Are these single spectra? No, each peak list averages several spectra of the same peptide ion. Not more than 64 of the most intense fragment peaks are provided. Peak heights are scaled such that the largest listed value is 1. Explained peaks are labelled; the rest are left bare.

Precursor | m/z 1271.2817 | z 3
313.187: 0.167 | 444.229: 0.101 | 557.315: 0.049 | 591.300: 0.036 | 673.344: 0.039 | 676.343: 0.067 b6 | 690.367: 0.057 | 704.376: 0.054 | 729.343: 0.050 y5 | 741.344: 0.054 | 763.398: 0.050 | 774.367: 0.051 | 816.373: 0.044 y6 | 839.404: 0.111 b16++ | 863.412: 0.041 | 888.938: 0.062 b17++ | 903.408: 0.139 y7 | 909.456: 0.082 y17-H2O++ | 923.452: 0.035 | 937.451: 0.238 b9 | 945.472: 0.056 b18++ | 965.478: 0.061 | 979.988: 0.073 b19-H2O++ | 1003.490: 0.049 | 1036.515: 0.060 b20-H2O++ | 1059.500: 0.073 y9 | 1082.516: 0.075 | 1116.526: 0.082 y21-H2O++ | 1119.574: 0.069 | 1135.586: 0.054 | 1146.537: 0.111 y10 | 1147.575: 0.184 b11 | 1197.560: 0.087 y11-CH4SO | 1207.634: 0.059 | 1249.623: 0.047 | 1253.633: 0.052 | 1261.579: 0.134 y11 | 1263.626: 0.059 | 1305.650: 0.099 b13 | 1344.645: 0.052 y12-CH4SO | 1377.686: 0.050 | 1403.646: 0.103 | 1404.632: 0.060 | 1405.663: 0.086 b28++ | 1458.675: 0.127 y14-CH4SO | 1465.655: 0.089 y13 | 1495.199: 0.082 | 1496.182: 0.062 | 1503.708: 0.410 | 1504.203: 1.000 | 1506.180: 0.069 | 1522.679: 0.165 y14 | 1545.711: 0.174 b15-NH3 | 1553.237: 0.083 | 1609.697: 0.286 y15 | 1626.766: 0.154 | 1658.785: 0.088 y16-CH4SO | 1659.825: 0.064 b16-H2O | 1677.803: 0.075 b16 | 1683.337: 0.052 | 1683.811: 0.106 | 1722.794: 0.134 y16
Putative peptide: GRYEGIGGFPIGTQEDVLSLISGGFDSGVSSYMLM[Oxidation]R - low, 55%; GRYEGIGGFPIGTQEDVLSLISGGFDSGVSSYM[Oxidation]LMR - low, 40%
The peaks do not settle the modification site.
Source protein: tRNA sulfurtransferase (thiI, P77718); Protein's organism: Escherichia coli

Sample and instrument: This one is from Escherichia coli. Dissociation method: HCD.